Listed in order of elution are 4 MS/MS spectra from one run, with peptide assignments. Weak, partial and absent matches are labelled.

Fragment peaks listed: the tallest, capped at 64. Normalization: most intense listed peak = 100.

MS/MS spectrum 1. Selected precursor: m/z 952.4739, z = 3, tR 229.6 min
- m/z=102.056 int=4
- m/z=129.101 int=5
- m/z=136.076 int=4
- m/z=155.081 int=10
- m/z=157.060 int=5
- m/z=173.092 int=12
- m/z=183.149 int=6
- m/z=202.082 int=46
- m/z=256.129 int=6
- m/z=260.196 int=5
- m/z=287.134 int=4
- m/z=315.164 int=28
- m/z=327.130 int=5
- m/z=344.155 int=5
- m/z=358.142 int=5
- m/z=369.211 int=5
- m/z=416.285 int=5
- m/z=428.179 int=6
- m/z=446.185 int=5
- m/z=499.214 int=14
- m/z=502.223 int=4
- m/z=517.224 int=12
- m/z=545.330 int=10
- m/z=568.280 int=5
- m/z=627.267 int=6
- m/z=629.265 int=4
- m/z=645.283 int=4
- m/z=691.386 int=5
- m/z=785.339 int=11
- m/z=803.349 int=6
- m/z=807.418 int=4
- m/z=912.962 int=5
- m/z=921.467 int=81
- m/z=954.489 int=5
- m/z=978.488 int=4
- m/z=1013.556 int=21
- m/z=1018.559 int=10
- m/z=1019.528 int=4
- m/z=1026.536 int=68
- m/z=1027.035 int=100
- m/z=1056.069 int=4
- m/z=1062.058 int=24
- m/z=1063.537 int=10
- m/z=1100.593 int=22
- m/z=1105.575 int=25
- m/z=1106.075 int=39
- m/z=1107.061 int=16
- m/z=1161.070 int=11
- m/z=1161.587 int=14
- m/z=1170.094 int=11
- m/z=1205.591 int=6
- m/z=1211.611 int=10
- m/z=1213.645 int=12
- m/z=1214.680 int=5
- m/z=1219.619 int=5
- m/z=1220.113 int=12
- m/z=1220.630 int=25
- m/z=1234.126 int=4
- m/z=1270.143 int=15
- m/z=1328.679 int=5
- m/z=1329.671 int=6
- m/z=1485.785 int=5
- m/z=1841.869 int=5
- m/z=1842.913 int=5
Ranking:
  ATESGAQSAPLPMEGVDISPKQDEGVLK as its M+1 isotope: 90%
Chemical formula: C121H200N32O45S; Explained intensity: 65%; Source protein: Peptidyl-prolyl cis-trans isomerase FKBP4 (FKBP4, Q02790); Measured neutral mass: 2854.400 Da (M+1 peak)
Assigned peaks:
E immonium 102.056
y1-H2O 129.101
b2-H2O 155.081
b2 173.092
int. SAP 256.129
y2 260.196
int. AQS 287.134
int. SGAQ 344.155
int. PME 358.142
int. SAPL 369.211
y4 416.285
b5-H2O 428.179
b5 446.185
b6-H2O 499.214
b6 517.224
y5 545.330
int. PLPME 568.280
b7-H2O 627.267
b7 645.283
b9-H2O 785.339
b9 803.349
y15^2+ 807.418
y17-NH3^2+ 912.962
y17^2+ 921.467
y9 1013.556
y19^2+ 1026.536
y19^2+ isotope 1027.035
y20^2+ 1062.058
y10 1100.593
y21^2+ 1105.575
y21^2+ isotope 1106.075
y22-NH3^2+ 1161.070
b19 1841.869

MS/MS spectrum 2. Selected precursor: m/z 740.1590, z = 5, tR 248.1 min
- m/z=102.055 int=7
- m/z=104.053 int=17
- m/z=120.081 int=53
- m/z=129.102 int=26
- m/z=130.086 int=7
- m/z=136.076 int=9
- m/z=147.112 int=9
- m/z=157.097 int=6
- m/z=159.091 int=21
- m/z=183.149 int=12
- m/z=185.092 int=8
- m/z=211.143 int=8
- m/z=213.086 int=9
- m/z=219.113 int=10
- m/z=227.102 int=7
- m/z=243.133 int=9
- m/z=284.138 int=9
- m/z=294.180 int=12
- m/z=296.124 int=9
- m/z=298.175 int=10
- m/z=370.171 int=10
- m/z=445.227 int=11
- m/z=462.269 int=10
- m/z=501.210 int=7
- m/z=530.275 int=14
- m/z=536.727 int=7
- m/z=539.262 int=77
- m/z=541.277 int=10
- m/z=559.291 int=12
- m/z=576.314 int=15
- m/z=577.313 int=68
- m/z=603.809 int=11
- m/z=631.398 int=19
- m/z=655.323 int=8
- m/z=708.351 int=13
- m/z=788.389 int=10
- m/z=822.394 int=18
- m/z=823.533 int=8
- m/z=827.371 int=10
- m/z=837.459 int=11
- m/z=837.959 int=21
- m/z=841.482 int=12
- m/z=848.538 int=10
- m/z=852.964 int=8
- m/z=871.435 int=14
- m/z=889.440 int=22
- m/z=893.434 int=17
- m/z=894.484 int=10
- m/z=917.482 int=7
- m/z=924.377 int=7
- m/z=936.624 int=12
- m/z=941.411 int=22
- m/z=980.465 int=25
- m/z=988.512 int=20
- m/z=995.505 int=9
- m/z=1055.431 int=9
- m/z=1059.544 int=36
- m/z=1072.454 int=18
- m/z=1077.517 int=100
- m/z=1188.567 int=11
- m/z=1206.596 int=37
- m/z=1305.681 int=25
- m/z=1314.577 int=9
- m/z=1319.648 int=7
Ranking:
  KIGYNPDTVAFVPISGWNGDNMLEPSANMPWFK as its M+1 isotope: 80%
  KIGYNPDTVAFVPISGWN[+0.9840]GDNMLEPSANMPWFK: 5%
Measured neutral mass: 3695.759 Da (M+1 peak)
Assigned peaks (best match):
E immonium 102.055
M immonium 104.053
F immonium 120.081
y1-H2O 129.102
y1-NH3 130.086
Y immonium 136.076
y1 147.112
int. PS-CO 157.097
W immonium 159.091
int. PI-CO 183.149
int. PS 185.092
int. PI 211.143
int. PD 213.086
int. AF 219.113
int. EP 227.102
int. LE 243.133
int. PW 284.138
y2 294.180
int. PIS 298.175
int. PSAN 370.171
b8^2+ 445.227
b4 462.269
int. PSANM 501.210
b10^2+ 530.275
y9^2+ 539.262
int. PISGW 541.277
b5-NH3 559.291
b5 576.314
y4 577.313
b11^2+ 603.809
int. PISGWN 655.323
y5 708.351
b7 788.389
y6 822.394
b8-H2O 871.435
b8 889.440
y7 893.434
y8 980.465
b9 988.512
b10 1059.544
y9 1077.517
b12 1305.681
y11 1319.648

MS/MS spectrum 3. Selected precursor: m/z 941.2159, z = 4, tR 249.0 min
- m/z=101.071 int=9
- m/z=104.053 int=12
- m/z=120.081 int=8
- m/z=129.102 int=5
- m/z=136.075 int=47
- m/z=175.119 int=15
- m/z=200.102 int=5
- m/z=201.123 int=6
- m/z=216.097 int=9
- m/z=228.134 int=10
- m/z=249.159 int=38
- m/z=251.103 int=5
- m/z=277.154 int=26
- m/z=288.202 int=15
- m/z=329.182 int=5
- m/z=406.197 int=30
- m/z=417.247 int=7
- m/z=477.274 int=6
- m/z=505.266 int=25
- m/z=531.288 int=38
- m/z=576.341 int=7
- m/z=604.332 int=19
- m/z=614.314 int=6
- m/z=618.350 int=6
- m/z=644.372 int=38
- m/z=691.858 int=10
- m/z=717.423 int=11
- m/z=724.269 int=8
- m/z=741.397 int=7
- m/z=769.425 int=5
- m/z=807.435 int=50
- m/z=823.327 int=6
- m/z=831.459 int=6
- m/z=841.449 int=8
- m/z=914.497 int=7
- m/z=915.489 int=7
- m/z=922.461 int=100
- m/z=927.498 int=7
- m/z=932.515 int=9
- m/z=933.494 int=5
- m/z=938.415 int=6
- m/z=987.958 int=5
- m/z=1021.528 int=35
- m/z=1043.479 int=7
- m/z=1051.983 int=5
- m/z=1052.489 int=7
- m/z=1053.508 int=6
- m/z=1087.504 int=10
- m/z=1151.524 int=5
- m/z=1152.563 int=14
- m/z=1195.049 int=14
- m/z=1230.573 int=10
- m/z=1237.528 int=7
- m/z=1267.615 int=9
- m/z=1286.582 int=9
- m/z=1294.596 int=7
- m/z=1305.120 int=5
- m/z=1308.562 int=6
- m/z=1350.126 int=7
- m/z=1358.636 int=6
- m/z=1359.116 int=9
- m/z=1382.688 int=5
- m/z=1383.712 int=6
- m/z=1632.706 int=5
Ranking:
  YLEVVLNTLQQASQAQVDKSDYDMVDYLNELR as its M+1 isotope: 90%
Chemical formula: C164H258N42O57S; Explained intensity: 80%; Source protein: Importin subunit beta-1 (KPNB1, Q14974); Measured neutral mass: 3760.834 Da (M+1 peak)
Assigned peaks:
Q immonium 101.071
M immonium 104.053
Y immonium 136.075
y1 175.119
int. QA 200.102
int. NT 216.097
int. LN 228.134
a2 249.159
b2 277.154
y2 288.202
int. LNT 329.182
b3 406.197
y3 417.247
b4 505.266
y4 531.288
a5 576.341
b5 604.332
y5 644.372
b6 717.423
y6 807.435
b7 831.459
b8-H2O 914.497
y7 922.461
b8 932.515
y15^2+ 938.415
y16^2+ 987.958
y8 1021.528
y17-NH3^2+ 1043.479
y17^2+ 1051.983
y17^2+ isotope 1052.489
y18^2+ 1087.504
y19^2+ 1151.524
y9 1152.563
y20^2+ 1195.049
y21^2+ 1230.573
y22^2+ 1294.596
y23^2+ 1358.636
y13 1632.706

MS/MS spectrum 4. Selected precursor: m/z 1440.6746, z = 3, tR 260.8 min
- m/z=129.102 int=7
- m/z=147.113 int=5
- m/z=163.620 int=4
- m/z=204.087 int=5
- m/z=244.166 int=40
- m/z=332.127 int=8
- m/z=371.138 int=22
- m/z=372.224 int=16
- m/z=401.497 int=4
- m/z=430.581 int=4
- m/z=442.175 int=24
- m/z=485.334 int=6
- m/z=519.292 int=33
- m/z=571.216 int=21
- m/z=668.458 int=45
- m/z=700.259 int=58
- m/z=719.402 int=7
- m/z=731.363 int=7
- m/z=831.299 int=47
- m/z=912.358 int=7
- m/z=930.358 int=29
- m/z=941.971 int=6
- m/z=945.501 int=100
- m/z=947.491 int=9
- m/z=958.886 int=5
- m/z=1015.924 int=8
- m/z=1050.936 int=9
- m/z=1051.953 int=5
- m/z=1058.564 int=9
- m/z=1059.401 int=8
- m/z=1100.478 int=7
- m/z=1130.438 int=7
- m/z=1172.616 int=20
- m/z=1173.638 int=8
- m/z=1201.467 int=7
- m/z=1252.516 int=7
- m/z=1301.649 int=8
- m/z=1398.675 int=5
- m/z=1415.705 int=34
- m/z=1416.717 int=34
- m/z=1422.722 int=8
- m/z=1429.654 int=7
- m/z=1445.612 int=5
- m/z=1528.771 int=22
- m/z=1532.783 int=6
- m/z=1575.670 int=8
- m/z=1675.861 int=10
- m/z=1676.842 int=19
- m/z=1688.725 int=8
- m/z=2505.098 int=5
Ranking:
  [-17.0265]-QQMAEEMVEAAGEDERELAAEMAAAFLNENLPESIFGAPK: 90%
Chemical formula: C185H287N47O66S3; Explained intensity: 75%; Source protein: Splicing factor 3B subunit 3 (SF3B3, Q15393); Measured neutral mass: 4319.002 Da
Assigned peaks:
y1-H2O 129.102
y1 147.113
y2 244.166
int. MAE 332.127
b3 371.138
y4 372.224
b4 442.175
y5 519.292
b5 571.216
b6 700.259
y7 719.402
b7 831.299
b8-H2O 912.358
b8 930.358
y9 945.501
b17^2+ 958.886
b19^2+ 1050.936
b9 1059.401
b10 1130.438
y11 1172.616
b11 1201.467
y12 1301.649
y13-NH3 1398.675
y13 1415.705
y13 isotope 1416.717
y14 1528.771
y15 1675.861

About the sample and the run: Biological source: Homo sapiens. The study asks how miR-625-3p causes oxaliplatin resistance in colorectal cancer cells. HCT116 cells with doxycycline-inducible miR-625-3p or control shRNA were treated or not with 16 µM oxaliplatin. They were compared by triple-SILAC proteome and phosphoproteome profiling in two parallel experiments of three labelled conditions, each done in triplicate. Conditions of this sample: strain: HCT116; material: cells; medium: SILAC RPMI 1640 with dialysed fetal bovine serum; method: triple SILAC, Q Exactive DDA Top12 proteome. Peptides were produced with trypsin as the protease. The data were collected using HCD fragmentation.